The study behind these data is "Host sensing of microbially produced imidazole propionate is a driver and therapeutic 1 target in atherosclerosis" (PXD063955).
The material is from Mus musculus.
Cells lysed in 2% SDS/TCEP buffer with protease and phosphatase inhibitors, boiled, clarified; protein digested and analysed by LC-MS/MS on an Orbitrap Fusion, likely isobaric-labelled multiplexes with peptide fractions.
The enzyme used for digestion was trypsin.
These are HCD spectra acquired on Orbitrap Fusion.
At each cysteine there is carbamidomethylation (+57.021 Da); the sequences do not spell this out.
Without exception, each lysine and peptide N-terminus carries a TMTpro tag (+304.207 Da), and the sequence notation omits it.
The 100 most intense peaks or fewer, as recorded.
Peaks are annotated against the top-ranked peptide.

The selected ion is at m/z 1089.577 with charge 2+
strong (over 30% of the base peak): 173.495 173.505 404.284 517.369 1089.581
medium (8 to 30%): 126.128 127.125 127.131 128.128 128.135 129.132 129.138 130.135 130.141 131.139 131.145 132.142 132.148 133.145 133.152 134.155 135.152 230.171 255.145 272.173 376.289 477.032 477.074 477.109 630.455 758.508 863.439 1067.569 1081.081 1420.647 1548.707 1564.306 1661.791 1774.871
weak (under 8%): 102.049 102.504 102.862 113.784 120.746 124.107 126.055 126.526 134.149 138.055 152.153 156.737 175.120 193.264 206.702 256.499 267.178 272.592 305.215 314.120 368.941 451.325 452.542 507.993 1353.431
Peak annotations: 175.120 is y1 +R; 272.173 is y2 +P; 863.439 is y8; 1420.647 is y13; 1548.707 is y14 +Q; 1661.791 is y15 +I; 1774.871 is y16 +L; 404.284 is b1 +V; 517.369 is b2 +L; 630.455 is b3 +I; 758.508 is b4 +Q; 255.145 is y2-NH3; 376.289 is a1; 1089.581 is prec 2+; 305.215 is tag ion; 126.128 is tag reporter; 127.125 is tag reporter; 127.131 is tag reporter; 128.128 is tag reporter; 128.135 is tag reporter; 129.132 is tag reporter; 129.138 is tag reporter; 130.135 is tag reporter; 130.141 is tag reporter; 131.139 is tag reporter; 131.145 is tag reporter; 132.142 is tag reporter; 132.148 is tag reporter; 133.145 is tag reporter; 133.152 is tag reporter; 134.149 is tag reporter; 134.155 is tag reporter; 135.152 is tag reporter
Best candidate: VLIQANQEDNFGTATPR
Confidence: 0.90
Lower-ranked matches: none found
Modified residues: only the fixed ones
Elemental formula: C88[13C]7H153N25[15N]2O31
Explained intensity: 71%
Organism: Mus musculus
Precursor neutral mass: 2177.139 Da